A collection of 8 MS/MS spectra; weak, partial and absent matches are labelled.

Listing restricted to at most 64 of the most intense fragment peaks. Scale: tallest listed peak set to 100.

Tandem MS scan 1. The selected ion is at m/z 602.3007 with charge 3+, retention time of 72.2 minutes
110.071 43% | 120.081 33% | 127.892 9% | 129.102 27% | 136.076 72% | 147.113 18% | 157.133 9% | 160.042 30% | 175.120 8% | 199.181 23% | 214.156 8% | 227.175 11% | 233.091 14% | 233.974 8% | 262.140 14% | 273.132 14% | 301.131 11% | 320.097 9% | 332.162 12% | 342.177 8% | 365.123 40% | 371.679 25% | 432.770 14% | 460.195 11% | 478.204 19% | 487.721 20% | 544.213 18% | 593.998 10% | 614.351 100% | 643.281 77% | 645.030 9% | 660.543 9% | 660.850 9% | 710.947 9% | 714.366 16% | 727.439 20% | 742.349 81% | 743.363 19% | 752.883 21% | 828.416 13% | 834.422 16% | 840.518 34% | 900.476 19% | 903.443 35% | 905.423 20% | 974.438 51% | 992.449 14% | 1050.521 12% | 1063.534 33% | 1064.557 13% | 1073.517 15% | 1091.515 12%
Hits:
1) HYAGDVVYSVIGFIDK with a sodium ion in place of a proton (+21.982 Da) (unlocalised) (confidence 0.90)
Explained peaks: 147.113 -> y(1), 714.366 -> y(6), 900.476 -> y(8), 1063.534 -> y(9), 752.883 -> y(14)++, 834.422 -> y(15)++, 301.131 -> b(2), 544.213 -> b(5), 643.281 -> b(6), 742.349 -> b(7), 371.679 -> b(7)++, 905.423 -> b(8), 992.449 -> b(9), 1091.515 -> b(10), 129.102 -> y(1)-H2O, 974.438 -> b(9)-H2O, 487.721 -> b(9)-H2O++, 1073.517 -> b(10)-H2O, 273.132 -> a(2), 110.071 -> imm. H, 120.081 -> imm. F, 136.076 -> imm. Y

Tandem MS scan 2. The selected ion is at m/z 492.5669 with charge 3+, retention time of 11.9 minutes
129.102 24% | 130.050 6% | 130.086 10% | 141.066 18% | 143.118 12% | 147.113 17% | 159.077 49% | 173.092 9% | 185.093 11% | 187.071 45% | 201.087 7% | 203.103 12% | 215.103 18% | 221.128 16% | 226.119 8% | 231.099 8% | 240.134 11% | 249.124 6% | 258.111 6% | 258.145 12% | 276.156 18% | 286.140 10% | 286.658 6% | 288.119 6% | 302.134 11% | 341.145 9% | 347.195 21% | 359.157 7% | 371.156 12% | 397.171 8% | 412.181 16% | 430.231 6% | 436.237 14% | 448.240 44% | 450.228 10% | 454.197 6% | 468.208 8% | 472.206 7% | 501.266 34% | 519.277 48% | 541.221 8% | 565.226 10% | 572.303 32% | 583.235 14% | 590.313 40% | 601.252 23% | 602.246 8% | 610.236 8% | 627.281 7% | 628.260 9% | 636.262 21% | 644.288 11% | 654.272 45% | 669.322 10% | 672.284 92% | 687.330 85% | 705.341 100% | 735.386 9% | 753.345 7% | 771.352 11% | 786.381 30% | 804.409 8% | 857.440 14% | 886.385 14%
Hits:
1) GETTT(-h2o)EAVDAATAEK (confidence 0.40)
2) GETT(-h2o)TEAVDAATAEK (confidence 0.30)
3) GETTTE(-h2o)AVDAATAEK (confidence 0.10)
The fragments leave the site open.
Explained peaks (best match): 147.113 -> y(1), 276.156 -> y(2), 347.195 -> y(3), 448.240 -> y(4), 519.277 -> y(5), 590.313 -> y(6), 705.341 -> y(7), 804.409 -> y(8), 187.071 -> b(2), 288.119 -> b(3), 472.206 -> b(5), 601.252 -> b(6), 672.284 -> b(7), 771.352 -> b(8), 886.385 -> b(9), 129.102 -> y(1)-H2O, 130.086 -> y(1)-NH3, 258.145 -> y(2)-H2O, 430.231 -> y(4)-H2O, 501.266 -> y(5)-H2O, 572.303 -> y(6)-H2O, 286.658 -> y(6)-H2O++, 687.330 -> y(7)-H2O, 857.440 -> y(9)-H2O, 371.156 -> b(4)-H2O, 454.197 -> b(5)-H2O, 583.235 -> b(6)-H2O, 654.272 -> b(7)-H2O, 753.345 -> b(8)-H2O, 159.077 -> a(2), 644.288 -> a(7), 173.092 -> internal AT, 185.093 -> internal TT(-h2o), 201.087 -> internal EA, 203.103 -> internal TT, 215.103 -> internal VD, 231.099 -> internal ET, 286.140 -> internal TTT(-h2o), 302.134 -> internal TAE, 359.157 -> internal DAAT

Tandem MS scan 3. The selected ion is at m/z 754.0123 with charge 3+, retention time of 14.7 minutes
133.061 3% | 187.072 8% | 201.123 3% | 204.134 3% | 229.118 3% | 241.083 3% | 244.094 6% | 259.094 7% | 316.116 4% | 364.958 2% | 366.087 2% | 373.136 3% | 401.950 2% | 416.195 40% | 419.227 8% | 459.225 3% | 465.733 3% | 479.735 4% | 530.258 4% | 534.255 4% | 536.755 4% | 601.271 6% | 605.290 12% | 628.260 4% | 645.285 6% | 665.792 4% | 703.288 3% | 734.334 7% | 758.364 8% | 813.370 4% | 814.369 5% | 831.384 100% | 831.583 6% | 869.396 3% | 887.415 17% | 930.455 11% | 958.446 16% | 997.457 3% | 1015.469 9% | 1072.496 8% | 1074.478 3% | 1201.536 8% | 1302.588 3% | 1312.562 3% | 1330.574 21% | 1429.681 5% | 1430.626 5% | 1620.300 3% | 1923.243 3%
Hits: unknown

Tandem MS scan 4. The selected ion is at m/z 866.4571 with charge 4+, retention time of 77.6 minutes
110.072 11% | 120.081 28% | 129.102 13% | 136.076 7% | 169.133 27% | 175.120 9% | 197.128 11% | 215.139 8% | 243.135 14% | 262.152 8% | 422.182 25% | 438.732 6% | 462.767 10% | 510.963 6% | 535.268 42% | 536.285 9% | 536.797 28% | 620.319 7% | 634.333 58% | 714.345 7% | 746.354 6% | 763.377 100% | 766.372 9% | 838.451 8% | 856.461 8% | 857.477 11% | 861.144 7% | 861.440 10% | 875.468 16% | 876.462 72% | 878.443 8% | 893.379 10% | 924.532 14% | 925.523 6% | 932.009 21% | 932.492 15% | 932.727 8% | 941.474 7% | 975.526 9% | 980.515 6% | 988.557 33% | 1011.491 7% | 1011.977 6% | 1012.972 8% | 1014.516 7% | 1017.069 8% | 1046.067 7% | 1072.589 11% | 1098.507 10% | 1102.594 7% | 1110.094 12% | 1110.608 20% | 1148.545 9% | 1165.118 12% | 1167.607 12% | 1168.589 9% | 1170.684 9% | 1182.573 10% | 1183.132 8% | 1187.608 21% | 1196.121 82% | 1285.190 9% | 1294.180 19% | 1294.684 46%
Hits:
1) KNVQNINLFVVDEVHLIGGEN(deam)GPVLEVIC(cam)SR (confidence 0.95)
Modifications: deamidation on N21 and carbamidomethylation on C29
Matched intensity: 73%
Explained peaks: 175.120 -> y(1), 262.152 -> y(2), 422.182 -> y(3), 535.268 -> y(4), 634.333 -> y(5), 763.377 -> y(6), 876.462 -> y(7), 438.732 -> y(7)++, 975.526 -> y(8), 1072.589 -> y(9), 536.797 -> y(9)++, 924.532 -> b(8), 462.767 -> b(8)++, 875.468 -> b(15)++, 932.009 -> b(16)++, 988.557 -> b(17)++, 1017.069 -> b(18)++, 1110.094 -> b(20)++, 1167.607 -> b(21)++, 1196.121 -> b(22)++, 1294.180 -> b(24)++, 746.354 -> y(6)-NH3, 1187.608 -> b(22)-NH3++, 1285.190 -> b(24)-H2O++, 169.133 -> internal PV-CO, 197.128 -> internal PV, 215.139 -> internal LE-CO, 243.135 -> internal LE, 110.072 -> imm. H, 120.081 -> imm. F, 1294.684 -> b(24)++ M+1

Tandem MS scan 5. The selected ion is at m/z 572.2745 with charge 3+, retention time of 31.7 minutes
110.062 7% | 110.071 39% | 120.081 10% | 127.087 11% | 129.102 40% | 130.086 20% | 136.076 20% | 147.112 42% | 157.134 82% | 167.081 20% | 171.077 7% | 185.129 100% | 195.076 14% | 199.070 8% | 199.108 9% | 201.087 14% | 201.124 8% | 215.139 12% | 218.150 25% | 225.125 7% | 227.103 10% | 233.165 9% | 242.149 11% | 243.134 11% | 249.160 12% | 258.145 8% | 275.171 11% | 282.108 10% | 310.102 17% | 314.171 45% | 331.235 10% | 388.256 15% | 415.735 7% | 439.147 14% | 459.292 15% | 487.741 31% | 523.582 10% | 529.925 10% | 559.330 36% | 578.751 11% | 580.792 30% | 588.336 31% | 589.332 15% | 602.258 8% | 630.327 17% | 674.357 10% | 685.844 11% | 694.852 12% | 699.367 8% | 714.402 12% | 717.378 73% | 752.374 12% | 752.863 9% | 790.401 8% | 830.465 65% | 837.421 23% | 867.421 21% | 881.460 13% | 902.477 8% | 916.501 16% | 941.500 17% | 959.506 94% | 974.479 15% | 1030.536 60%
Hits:
1) (+26)-QGDEVSVHYDPMIAK (confidence 0.45)
Explained peaks: 147.112 -> y(1), 218.150 -> y(2), 331.235 -> y(3), 559.330 -> y(5), 674.357 -> y(6), 837.421 -> y(7), 974.479 -> y(8), 487.741 -> y(8)++, 580.792 -> y(10)++, 630.327 -> y(11)++, 694.852 -> y(12)++, 752.374 -> y(13)++, 578.751 -> b(10)++, 129.102 -> y(1)-H2O, 130.086 -> y(1)-NH3, 201.124 -> y(2)-NH3, 685.844 -> y(12)-H2O++, 195.076 -> b(2)-NH3, 310.102 -> b(3)-NH3, 439.147 -> b(4)-NH3, 127.087 -> a(1), 110.071 -> imm. H, 136.076 -> imm. Y

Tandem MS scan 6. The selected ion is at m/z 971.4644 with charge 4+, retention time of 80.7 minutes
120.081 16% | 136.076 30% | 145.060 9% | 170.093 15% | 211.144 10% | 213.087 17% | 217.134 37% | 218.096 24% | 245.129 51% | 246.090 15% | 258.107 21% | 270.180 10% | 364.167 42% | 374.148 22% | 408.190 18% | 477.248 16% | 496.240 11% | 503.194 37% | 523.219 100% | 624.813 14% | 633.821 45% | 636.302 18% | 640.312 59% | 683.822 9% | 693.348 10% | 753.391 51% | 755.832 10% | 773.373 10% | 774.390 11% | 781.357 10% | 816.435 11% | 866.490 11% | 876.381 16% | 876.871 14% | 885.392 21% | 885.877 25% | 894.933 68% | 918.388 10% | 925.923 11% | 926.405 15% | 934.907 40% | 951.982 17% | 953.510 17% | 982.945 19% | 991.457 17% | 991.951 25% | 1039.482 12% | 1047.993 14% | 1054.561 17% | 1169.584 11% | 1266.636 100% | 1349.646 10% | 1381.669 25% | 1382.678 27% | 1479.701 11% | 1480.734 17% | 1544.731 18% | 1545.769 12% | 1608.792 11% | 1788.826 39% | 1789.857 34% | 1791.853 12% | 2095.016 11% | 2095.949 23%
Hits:
1) NMQEPIALHEMDTSN(deam)GVLLPFYDPDTSIIYLC(cam)GK (confidence 0.85)
Modifications: deamidation on N15 and carbamidomethylation on C32
Matched intensity: 78%
Explained peaks: 364.167 -> y(3), 477.248 -> y(4), 640.312 -> y(5), 753.391 -> y(6), 866.490 -> y(7), 953.510 -> y(8), 1054.561 -> y(9), 1169.584 -> y(10), 1266.636 -> y(11), 633.821 -> y(11)++, 1381.669 -> y(12), 1544.731 -> y(13), 1788.826 -> y(15), 894.933 -> y(15)++, 246.090 -> b(2), 374.148 -> b(3), 503.194 -> b(4), 755.832 -> b(13)++, 934.907 -> b(17)++, 991.457 -> b(18)++, 2095.016 -> b(19), 1047.993 -> b(19)++, 624.813 -> y(11)-H2O++, 876.381 -> b(16)-H2O++, 876.871 -> b(16)-NH3++, 926.405 -> b(17)-NH3++, 982.945 -> b(18)-NH3++, 1039.482 -> b(19)-NH3++, 218.096 -> a(2), 211.144 -> internal PI, 213.087 -> internal DP, 217.134 -> internal PF-CO, 245.129 -> internal PF, 258.107 -> internal QE, 270.180 -> internal GVL, 408.190 -> internal PFY, 523.219 -> internal PFYD, 120.081 -> imm. F, 136.076 -> imm. Y, 991.951 -> b(18)++ M+1, 1382.678 -> y(12) M+1

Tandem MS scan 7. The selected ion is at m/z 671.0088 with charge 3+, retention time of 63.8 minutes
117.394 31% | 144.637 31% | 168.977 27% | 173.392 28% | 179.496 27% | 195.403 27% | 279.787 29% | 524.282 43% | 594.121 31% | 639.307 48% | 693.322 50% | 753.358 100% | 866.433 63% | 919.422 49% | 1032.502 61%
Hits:
1) DPTEHIPEIILNN(deam)FTTR (confidence 0.90)
Modifications: deamidation on N13
Matched intensity: 64%
Explained peaks: 524.282 -> y(4), 639.307 -> y(5), 753.358 -> y(6), 866.433 -> y(7), 693.322 -> b(6), 919.422 -> b(8), 1032.502 -> b(9)

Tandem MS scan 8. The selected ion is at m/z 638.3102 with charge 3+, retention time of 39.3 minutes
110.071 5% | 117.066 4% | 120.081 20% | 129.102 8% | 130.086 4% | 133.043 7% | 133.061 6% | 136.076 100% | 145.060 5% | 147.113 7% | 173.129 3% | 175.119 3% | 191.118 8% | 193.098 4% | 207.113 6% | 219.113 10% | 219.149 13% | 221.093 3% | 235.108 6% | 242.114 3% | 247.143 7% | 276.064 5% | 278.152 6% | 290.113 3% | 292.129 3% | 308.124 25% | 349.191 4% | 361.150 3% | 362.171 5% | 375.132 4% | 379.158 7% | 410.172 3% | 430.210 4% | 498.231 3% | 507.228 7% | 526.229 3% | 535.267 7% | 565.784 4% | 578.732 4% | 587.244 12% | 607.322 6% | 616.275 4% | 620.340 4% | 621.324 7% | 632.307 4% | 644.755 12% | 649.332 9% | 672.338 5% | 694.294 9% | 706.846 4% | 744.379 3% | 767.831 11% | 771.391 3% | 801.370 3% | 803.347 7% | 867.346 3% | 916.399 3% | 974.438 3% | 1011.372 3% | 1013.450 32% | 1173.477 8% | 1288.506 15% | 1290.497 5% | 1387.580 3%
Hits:
1) (+26)-AGSMKDPLLDDHGDFIR (confidence 0.35)
Explained peaks: 175.119 -> y(1), 607.322 -> y(5), 744.379 -> y(6), 430.210 -> y(7)++, 974.438 -> y(8), 649.332 -> y(11)++, 706.846 -> y(12)++, 242.114 -> b(3), 616.275 -> b(6), 632.307 -> prec-H2O+++, 110.071 -> imm. H, 120.081 -> imm. F

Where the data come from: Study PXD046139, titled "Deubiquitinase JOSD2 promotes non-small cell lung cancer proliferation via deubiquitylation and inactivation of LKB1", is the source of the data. The material is from Homo sapiens. The sample: material: cell lysate affinity pull-down. The peptides come from proteins digested with trypsin. Peptides were fragmented with HCD and the spectra were recorded on Q Exactive Plus.